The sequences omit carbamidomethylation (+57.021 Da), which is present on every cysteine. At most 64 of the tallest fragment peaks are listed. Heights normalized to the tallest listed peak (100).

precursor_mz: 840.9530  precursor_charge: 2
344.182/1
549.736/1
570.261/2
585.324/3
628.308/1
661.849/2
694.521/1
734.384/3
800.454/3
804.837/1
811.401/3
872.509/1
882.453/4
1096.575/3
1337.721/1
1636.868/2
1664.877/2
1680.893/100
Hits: {"TIEQIK(hib)AQLHEER": "possible"}
Measured neutral mass: 1679.891 Da
Explained peaks: [(344.182, "b3"), (570.261, "y4"), (585.324, "b5"), (811.401, "y6"), (882.453, "y7"), (1096.575, "y8"), (1337.721, "y10"), (1680.893, "parent")]

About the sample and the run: Species sampled: Mus musculus. Sample conditions: material: kidney. The digest was prepared with trypsin. Data acquired on timsTOF Pro. The peak lists were processed by MaxQuant, which moves fragments of known charge to their 1+ m/z.